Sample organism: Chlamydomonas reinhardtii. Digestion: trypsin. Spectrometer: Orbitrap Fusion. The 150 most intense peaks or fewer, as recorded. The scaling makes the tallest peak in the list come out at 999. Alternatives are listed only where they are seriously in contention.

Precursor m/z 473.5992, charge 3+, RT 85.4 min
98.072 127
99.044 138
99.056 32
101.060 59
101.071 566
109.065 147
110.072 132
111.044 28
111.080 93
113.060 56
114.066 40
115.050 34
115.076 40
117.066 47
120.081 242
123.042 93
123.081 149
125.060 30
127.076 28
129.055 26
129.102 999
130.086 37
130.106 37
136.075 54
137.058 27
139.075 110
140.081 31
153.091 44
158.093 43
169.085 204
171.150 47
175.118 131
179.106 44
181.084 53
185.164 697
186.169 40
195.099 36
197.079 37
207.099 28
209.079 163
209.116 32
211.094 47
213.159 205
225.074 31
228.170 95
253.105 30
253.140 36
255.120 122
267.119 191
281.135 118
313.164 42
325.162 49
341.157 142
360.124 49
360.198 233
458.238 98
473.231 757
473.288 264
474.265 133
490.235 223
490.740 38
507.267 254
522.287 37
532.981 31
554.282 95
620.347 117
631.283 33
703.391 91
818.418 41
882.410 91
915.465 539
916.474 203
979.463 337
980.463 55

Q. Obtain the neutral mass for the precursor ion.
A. 1417.776 Da, the result of (m/z minus 1.00728) times 3.

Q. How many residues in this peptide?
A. Residue count: 12.

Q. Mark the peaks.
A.
y1 +R: 175.118
y3 +GQ: 360.198
y4 +F: 507.267
y5 +L: 620.347
y7 +DM[+15.9949]: 882.410
y8 +P: 979.463
y8++: 490.235
y9++ +K: 554.282
b2 +LV: 213.159
y1-NH3: 158.093
y6-CH4SO: 703.391
y7-CH4SO: 818.418
y8-CH4SO: 915.465
y8-CH4SO++: 458.238
y9-CH4SO++: 522.287
a2: 185.164
internal PDM[+15.9949]: 360.124
Q immonium: 101.071
F immonium: 120.081
a2 iso1: 186.169
y8++ iso1: 490.740
y8-CH4SO iso1: 916.474
y8 iso1: 980.463

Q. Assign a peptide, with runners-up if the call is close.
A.
#1 LVVKPDM[+15.9949]LFGQR (99%)

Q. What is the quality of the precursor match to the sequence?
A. Since the calculated m/z is 473.5990, the error works out to +0.4 ppm.